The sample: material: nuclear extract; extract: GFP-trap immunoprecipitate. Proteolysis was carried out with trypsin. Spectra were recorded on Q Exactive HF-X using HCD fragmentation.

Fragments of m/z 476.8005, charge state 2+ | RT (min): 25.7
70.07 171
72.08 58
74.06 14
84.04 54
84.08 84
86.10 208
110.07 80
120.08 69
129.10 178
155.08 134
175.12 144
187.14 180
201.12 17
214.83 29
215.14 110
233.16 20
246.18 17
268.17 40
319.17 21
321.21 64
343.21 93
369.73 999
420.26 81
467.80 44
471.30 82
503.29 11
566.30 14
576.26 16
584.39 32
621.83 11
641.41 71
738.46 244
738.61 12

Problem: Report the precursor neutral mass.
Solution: Evaluating 2 × (m/z − 1.00728) gives 951.586 Da.

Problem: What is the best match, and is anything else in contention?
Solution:
1. LTPGIKPAR - secure, 99%

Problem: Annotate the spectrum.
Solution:
369.73 → y7++
738.46 → y7+
86.10 → immonium L/I
187.14 → a2+
70.07 → immonium P
175.12 → y1+
155.08 → PG internal
215.14 → b2+
343.21 → y3+
84.08 → immonium K-NH3
471.30 → y4+
420.26 → y8++
641.41 → y6+
321.21 → y6++
467.80 → precursor-H2O++
268.17 → PGI internal
584.39 → y5+
74.06 → immonium T

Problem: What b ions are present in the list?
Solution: b2.

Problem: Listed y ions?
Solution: y1, y3, y4, y5, y6, y7 and y8.